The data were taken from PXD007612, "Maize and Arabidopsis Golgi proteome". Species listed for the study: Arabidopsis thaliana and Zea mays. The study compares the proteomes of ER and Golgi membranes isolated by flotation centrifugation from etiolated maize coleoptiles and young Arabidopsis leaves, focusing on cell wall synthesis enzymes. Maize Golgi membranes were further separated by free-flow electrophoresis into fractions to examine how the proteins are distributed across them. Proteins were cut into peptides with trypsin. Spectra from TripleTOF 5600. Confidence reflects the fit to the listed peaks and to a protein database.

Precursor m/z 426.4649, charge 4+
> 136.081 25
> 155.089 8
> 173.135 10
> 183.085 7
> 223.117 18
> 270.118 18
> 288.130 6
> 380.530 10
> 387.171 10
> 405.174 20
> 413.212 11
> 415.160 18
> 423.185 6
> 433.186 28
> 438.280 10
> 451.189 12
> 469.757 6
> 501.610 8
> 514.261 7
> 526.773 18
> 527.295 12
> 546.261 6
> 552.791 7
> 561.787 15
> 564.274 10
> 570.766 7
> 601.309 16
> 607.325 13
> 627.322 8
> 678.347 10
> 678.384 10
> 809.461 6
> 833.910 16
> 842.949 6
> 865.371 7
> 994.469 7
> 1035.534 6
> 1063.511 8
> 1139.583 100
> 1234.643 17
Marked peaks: 1139.583 -> y9, 561.787 -> y9-17^2, 451.189 -> b4, 564.274 -> b5, 380.530 -> y9^3, 438.280 -> y3, 678.384 -> y5-17, 546.261 -> b5-18, 1035.534 -> y8-17, 469.757 -> y7^2, 809.461 -> y6
Match: EASYLSNENEKYKK
Est. probability: 99%
Modifications: none | Calculated mass: 1701.8210 Da | Mass error: +5.6 ppm | Intensity explained: 35% | Bond coverage: 5 of 13 | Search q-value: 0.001 | Measured neutral mass: 1701.830 Da